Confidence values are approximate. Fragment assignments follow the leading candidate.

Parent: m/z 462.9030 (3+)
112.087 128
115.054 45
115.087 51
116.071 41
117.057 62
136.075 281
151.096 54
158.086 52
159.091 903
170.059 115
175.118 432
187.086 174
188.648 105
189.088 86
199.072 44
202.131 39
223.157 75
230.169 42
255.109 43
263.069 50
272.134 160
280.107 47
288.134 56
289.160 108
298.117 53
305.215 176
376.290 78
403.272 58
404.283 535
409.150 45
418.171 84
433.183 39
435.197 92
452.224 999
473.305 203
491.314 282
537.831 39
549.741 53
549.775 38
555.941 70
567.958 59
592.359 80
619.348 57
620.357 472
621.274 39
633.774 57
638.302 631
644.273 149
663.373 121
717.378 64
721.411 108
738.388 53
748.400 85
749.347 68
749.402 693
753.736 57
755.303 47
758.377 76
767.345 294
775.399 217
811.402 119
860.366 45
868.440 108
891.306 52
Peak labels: 175.118 is y(1) +R; 289.160 is y(2) +N; 452.224 is y(3) +Y; 638.302 is y(4) +W; 767.345 is y(5) +E; 404.283 is b(1) +[+304.2071]-V; 491.314 is b(2) +S; 620.357 is b(3) +E; 749.402 is b(4) +E; 272.134 is y(2)-NH3; 435.197 is y(3)-NH3; 621.274 is y(4)-NH3; 473.305 is b(2)-H2O; 376.290 is a(1); 592.359 is a(3); 112.087 is imm(R-NH3); 136.075 is imm(Y); 159.091 is imm(W); 305.215 is tag ion
Best match: [+304.2071]-VSEEWYNR, 99%
Modified residues: a TMTpro tag on the N-terminus | Monoisotopic mass: 1385.6900 Da | Mass error: -2.1 ppm | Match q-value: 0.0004 | Protein match: Collagen alpha-1(XIV) chain (COL14A1, Q05707) | Protein positions: 837-844 | Protein's organism: Homo sapiens | Observed mass: 1385.687 Da

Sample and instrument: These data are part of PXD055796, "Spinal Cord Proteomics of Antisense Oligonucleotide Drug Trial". The sample under study is from Homo sapiens. Sample details: run type: fraction series; material: spinal cord tissue; extract: high-pH reversed-phase peptide fraction; fraction: 57. Cleaved with trypsin. Instrument: Orbitrap Astral, HCD.